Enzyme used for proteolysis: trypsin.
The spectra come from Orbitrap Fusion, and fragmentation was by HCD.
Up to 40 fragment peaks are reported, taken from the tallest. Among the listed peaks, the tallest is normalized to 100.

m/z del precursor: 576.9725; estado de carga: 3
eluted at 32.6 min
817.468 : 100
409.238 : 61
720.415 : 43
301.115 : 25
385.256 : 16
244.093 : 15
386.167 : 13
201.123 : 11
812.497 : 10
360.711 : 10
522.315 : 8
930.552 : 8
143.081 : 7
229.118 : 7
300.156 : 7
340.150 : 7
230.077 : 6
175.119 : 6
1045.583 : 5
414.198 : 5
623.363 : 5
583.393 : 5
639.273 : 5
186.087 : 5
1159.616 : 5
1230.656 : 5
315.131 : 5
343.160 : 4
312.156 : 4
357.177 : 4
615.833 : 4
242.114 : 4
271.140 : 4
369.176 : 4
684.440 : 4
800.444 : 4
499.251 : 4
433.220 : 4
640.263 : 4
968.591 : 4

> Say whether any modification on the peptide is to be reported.
Negative.

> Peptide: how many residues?
16 residues in total.

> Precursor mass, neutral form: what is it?
Multiplying (m/z − 1.00728) by 3 gives a neutral mass of 1727.896 Da.

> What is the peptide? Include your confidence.
AQDIANADLPPTHPIR
Match confidence: very high, 98%

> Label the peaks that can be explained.
817.468 = y7, 409.238 = y7^2+, 720.415 = y6, 301.115 = int. NAD, 385.256 = y3, 244.093 = int. QD, 201.123 = int. DI-28, 360.711 = y6^2+, 522.315 = y4, 930.552 = y8, 229.118 = int. DI, 300.156 = int. DIA, 175.119 = y1, 1045.583 = y9, 414.198 = int. DIAN, 623.363 = y5, 186.087 = int. AN, 1230.656 = y11, 315.131 = b3, 357.177 = int. QDI, 615.833 = y11^2+, 800.444 = y7-17, 499.251 = b5, 433.220 = int. PPTH

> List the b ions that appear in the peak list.
b3 and b5.

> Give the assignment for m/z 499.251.
The m/z 499.251 peak is b5, meaning the first 5 residues (AQDIA), charge 1+.

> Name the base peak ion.
m/z 817.468 is assigned as y7, that is, the last 7 residues (PPTHPIR), charge 1+.